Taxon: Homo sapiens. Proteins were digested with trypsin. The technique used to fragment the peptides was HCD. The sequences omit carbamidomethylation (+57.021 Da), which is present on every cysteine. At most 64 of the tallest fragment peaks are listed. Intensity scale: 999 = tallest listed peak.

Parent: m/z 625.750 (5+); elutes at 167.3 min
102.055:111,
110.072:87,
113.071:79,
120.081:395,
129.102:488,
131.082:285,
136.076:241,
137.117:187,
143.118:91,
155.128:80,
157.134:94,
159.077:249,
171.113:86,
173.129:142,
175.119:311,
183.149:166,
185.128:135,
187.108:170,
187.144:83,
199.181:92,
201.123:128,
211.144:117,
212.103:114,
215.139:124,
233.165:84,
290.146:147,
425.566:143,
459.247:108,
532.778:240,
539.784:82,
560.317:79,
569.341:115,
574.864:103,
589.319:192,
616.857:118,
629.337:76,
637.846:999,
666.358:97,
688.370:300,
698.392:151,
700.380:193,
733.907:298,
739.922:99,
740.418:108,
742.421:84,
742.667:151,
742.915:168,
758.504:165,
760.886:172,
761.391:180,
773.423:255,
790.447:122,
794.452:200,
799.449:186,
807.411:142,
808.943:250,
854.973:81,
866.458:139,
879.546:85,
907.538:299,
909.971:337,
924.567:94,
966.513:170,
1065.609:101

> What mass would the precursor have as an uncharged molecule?
(m/z − 1.00728) × 5 = 3123.714 Da.

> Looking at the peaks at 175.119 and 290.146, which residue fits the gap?
The residue matching the gap of 115.027 is aspartate (D), residue mass 115.027.

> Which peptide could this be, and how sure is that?
ASPQLREAVLKLSDAGITPLFLTRQEDR
Conf.: 99%

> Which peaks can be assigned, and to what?
102.055 [imm. E], 120.081 [imm. F], 131.082 [a2], 143.118 [internal AV-CO], 159.077 [b2], 171.113 [internal AV], 173.129 [internal LS-CO], 175.119 [y1], 183.149 [internal PL-CO], 187.144 [internal IT-CO], 201.123 [internal LS], 211.144 [internal PL], 215.139 [internal IT], 290.146 [y2], 425.566 [y10+++], 459.247 [y7++], 532.778 [y8++], 589.319 [y9++], 629.337 [y10-NH3++], 637.846 [y10++], 688.370 [y11++], 773.423 [y13++], 790.447 [b15++], 808.943 [y14++], 866.458 [y15++], 909.971 [y16++], 966.513 [y17++], 1065.609 [b10]